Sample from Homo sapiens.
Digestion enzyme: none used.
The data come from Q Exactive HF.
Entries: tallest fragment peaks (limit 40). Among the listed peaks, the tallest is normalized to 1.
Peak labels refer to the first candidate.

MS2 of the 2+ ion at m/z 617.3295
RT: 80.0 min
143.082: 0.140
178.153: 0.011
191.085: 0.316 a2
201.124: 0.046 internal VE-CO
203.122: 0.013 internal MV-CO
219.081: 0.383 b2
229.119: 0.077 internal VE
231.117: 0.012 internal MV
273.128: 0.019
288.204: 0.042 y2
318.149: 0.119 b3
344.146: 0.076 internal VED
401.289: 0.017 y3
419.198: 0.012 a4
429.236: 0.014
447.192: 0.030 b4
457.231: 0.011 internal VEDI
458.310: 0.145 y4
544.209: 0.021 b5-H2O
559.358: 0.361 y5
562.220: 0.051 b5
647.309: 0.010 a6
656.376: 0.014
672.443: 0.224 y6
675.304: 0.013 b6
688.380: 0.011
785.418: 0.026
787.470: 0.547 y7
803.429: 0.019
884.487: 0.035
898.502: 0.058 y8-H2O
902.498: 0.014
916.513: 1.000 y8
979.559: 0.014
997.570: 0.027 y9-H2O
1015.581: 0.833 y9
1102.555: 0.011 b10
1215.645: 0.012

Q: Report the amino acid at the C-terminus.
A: The residue is leucine or isoleucine (L/I).

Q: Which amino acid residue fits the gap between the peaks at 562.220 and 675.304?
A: The separation is 113.084, consistent with leucine or isoleucine (L/I) at residue mass 113.084.

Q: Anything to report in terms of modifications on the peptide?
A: Modifications to report: none.

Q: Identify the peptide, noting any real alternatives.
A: SMVEDITGLRL
Est. probability: 99%

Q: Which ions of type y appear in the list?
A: y2, y3, y4, y5, y6, y7, y8 and y9.

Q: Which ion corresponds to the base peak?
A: The peak at m/z 916.513 is assigned to y8, which represents the last 8 residues (EDITGLRL), charge 1+.

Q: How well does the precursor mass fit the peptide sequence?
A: Theoretical m/z 617.3290; mass error +0.8 ppm.

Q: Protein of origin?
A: Desmoplakin (DSP, P15924), residues 2792 to 2802.